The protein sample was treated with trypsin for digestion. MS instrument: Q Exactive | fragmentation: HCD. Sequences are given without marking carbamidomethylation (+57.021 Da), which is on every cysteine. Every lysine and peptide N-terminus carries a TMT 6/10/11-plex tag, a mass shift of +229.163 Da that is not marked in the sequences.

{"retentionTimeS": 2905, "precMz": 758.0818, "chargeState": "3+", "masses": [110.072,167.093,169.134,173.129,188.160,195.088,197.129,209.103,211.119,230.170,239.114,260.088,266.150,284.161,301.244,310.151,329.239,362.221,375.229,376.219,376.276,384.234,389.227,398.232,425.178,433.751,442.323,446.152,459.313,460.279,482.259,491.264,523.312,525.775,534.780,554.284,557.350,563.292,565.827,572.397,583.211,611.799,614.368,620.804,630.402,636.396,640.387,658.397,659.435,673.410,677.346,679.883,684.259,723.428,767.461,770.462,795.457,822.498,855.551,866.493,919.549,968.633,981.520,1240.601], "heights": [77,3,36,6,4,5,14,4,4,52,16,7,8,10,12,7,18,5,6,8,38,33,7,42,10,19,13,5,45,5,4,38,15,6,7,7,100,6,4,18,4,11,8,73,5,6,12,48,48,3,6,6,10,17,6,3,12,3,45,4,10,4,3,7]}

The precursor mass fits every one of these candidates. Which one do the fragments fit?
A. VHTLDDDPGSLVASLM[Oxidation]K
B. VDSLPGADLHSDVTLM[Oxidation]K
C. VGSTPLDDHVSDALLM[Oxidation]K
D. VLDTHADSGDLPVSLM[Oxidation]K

Best fit: D
The number of matched b and y ions is 8 for A, 4 for B, 4 for C and 23 for D.

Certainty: almost certain, 99%
Assignments: Imm-H (110.072), int(PV-CO) (169.134), int(PV) (197.129), int(HA) (209.103), int(TH-CO) (211.119), whole tag (230.170), int(TH) (239.114), int(DSG) (260.088), int(PVS-H2O) (266.150), int(PVS) (284.161), a1 (301.244), int(THA) (310.151), b1 (329.239), y4++ (362.221), y1 (376.276), b5-H2O++ (389.227), b5++ (398.232), int(DTHA) (425.178), b6++ (433.751), b2 (442.323), y2-CH4SO (459.313), y6++ (460.279), b7-H2O++ (482.259), b7++ (491.264), y2 (523.312), b8-H2O++ (525.775), b8++ (534.780), b9-H2O++ (554.284), b3 (557.350), b9++ (563.292), y3-CH4SO (572.397), b10-H2O++ (611.799), b10++ (620.804), a4 (630.402), y3 (636.396), b4-H2O (640.387), b4 (658.397), b11++ (677.346), y4 (723.428), a5 (767.461), b5 (795.457), y5 (822.498), y6-CH4SO (855.551), b6 (866.493), y6 (919.549), y7-CH4SO (968.633), b7 (981.520), b10 (1240.601)